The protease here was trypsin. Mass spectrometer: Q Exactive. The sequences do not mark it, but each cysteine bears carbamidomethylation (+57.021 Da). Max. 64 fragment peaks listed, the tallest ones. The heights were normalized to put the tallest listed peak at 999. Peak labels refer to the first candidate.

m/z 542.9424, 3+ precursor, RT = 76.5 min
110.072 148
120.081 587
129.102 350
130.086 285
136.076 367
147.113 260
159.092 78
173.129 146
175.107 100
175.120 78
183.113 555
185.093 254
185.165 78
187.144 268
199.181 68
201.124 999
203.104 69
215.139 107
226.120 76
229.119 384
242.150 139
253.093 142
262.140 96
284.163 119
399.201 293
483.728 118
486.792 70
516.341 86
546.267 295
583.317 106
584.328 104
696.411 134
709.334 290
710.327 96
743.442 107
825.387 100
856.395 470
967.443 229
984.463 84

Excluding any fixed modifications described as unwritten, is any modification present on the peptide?
The answer is no.

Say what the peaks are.
110.072 [imm. H] | 120.081 [imm. F] | 129.102 [y1-H2O] | 130.086 [y1-NH3] | 136.076 [imm. Y] | 147.113 [y1] | 175.107 [int. TT-CO] | 185.093 [int. TT-H2O] | 187.144 [int. TL-CO] | 201.124 [a2] | 203.104 [int. TT] | 215.139 [int. TL] | 229.119 [b2] | 242.150 [int. LQ] | 253.093 [int. HD] | 262.140 [y2] | 399.201 [y3] | 483.728 [y7-H2O++] | 546.267 [y4] | 709.334 [y5] | 856.395 [y6] | 967.443 [y7-NH3] | 984.463 [y7]

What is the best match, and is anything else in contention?
EVVTTLQFYFHDK
Est. probability: 0.99

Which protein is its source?
Dirigent protein (LOC101257513, A0A3Q7EVU4), residues 35 to 47.

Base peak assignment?
The signal at m/z 201.124 is annotated a2: the first 2 residues (EV), charge 1+, minus CO.

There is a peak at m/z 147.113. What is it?
That peak, m/z 147.113, is y1: the last residue (K), charge 1+.